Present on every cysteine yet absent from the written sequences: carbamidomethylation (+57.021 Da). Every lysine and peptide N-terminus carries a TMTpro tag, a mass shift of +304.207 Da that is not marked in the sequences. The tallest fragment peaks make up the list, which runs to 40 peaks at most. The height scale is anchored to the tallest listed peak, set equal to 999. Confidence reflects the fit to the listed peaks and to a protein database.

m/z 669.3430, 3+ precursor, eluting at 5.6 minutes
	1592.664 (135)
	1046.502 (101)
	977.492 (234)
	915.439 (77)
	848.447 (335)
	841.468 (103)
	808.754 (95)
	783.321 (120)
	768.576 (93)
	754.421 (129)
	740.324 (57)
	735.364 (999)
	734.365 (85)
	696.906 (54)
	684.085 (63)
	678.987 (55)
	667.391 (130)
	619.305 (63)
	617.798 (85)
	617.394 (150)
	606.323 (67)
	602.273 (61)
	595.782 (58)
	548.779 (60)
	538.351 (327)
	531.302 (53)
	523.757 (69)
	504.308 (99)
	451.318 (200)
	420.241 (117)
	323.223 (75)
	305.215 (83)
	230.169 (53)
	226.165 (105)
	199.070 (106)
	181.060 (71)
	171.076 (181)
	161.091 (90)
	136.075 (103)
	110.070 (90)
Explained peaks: 451.318 y_1 +K, 226.165 y_1^2, 538.351 y_2 +S, 667.391 y_3 +E, 754.421 y_4 +S, 841.468 y_5 +S, 420.241 b_1 +D, 606.323 b_2 +W, 735.364 b_3 +E, 848.447 b_4 +I, 977.492 b_5 +E, 1046.502 b_6-18, 305.215 whole tag
Rank 1: DWEIESTSSESK 99%
Mods: only the fixed ones
Chemical formula: C74[13C]14H138N16[15N]4O32
Monoisotopic mass: 2005.0137 Da
Cleavages seen: 10 of 11
From protein: Ubiquitin carboxyl-terminal hydrolase 54 (USP54, Q70EL1)
Position in protein: 554-565
Taxon: Homo sapiens
Order taken from the database: S6-T7

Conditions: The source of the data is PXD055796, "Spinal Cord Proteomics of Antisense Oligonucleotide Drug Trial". Origin (species): Homo sapiens. Sample details: run type: fraction series; material: spinal cord tissue; extract: high-pH reversed-phase peptide fraction; fraction: 49. The peptides come from proteins digested with trypsin. Which instrument and fragmentation? Orbitrap Astral and HCD.